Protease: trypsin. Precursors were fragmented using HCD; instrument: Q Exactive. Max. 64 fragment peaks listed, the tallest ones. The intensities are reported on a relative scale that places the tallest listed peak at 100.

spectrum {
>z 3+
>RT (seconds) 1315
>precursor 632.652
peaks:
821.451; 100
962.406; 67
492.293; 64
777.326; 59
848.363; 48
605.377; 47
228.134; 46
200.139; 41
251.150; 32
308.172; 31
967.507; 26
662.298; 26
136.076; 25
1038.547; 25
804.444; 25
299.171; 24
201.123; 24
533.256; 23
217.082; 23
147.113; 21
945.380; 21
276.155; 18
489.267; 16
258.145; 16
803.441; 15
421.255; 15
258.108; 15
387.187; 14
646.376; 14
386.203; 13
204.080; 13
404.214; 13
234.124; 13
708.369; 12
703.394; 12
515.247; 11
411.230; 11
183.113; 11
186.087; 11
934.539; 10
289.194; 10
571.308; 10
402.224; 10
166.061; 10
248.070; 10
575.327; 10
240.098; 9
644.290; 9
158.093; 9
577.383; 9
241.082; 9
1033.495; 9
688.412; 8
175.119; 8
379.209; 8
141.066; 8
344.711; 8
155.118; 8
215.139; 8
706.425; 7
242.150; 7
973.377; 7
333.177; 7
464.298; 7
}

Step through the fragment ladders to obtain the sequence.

With m/z 632.652 and charge 3+, the precursor has a neutral mass of 1894.934 Da.

Beginning at water plus a proton (19.018), read the y ions from the C-terminus:
y1 147.113: +128.095 = K
y2 276.155: +129.042 = E
y3 404.214: +128.059 = Q
y4 533.256: +129.042 = E
y5 662.298: +129.042 = E
y6 777.326: +115.028 = D
y7 848.363: +71.037 = A
y8 962.406: +114.043 = N
Intact peptide (MH+) less the final y ion: 933.54 = an unassigned stretch

b ladder as read from the N-terminus, with a proton (1.007) as the base:
b2 251.150: +250.143 = tentatively H + L/I, order unknown
b3 308.172: +57.022 = G
b4 421.255: +113.083 = L/I
b5 492.293: +71.038 = A
b6 605.377: +113.084 = L/I
b7 706.425: +101.048 = T
b8 821.451: +115.026 = D
b9 934.539: +113.088 = L/I

From these steps alone: [gap 250.143]GLALTDLNADEEQEK. I and L are not distinguished.

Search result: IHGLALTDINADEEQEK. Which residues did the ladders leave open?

IH accounts for the 250.143 gap (calc. 250.143).
The whole peptide comes to 1894.927 Da, against 1894.934 measured.

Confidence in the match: firm
Peak annotations: 147.11 -> y1+, 158.09 -> internal NA-CO, 186.09 -> internal NA, 200.14 -> internal IN-CO, 215.14 -> internal LT, 217.08 -> internal TD, 228.13 -> internal IN, 240.10 -> internal EQ-H2O, 242.15 -> internal GLA, 251.15 -> b2+, 258.11 -> internal EQ, 258.15 -> y2-H2O+, 276.16 -> y2+, 299.17 -> internal INA, 308.17 -> b3+, 344.71 -> b7-H2O++, 379.21 -> internal HGLA, 386.20 -> y3-H2O+, 387.19 -> y3-NH3+, 402.22 -> b8-H2O++, 404.21 -> y3+, 411.23 -> b8++, 421.26 -> b4+, 464.30 -> a5+, 492.29 -> b5+, 515.25 -> y4-H2O+, 533.26 -> y4+, 577.38 -> a6+, 605.38 -> b6+, 644.29 -> y5-H2O+, 662.30 -> y5+, 688.41 -> b7-H2O+, 706.43 -> b7+, 777.33 -> y6+, 803.44 -> b8-H2O+, 821.45 -> b8+, 848.36 -> y7+, 934.54 -> b9+, 945.38 -> y8-NH3+, 962.41 -> y8+